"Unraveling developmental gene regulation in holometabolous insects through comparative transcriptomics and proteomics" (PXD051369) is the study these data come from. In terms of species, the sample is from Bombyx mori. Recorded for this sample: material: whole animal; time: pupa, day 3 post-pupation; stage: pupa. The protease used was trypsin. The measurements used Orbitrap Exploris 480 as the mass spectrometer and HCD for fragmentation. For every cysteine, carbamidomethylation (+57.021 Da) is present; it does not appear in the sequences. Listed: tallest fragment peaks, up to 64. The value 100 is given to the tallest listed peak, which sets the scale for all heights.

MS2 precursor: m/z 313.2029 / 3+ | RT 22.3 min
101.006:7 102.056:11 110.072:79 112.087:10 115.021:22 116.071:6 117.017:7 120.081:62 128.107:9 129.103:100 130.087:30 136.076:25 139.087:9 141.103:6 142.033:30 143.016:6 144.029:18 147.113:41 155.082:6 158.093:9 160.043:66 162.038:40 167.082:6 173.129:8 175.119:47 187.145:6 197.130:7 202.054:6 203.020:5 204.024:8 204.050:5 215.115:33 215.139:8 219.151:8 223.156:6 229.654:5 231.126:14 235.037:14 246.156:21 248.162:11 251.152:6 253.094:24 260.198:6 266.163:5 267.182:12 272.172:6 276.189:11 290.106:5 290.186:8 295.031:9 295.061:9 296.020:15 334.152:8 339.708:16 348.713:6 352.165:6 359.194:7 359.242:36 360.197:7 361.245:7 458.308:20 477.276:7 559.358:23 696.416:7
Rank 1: LKHTVLAR
Estimated probability: 99%
Other possibilities: none
Mods: none; Monoisotopic mass: 936.5869 Da; Cleavages seen: 6 of 7; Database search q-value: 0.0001; From protein: Glucose-methanol-choline oxidoreductase N-terminal domain-containing protein (A0A8R2DLG3)
Peak labels:
110.072,immonium H
112.087,immonium R-NH3
158.093,y(1)-NH3
175.119,y(1)
246.156,y(2)
290.186,b(5)++
339.708,y(6)-H2O++
348.713,y(6)++
359.242,y(3)
458.308,y(4)
559.358,y(5)
696.416,y(6)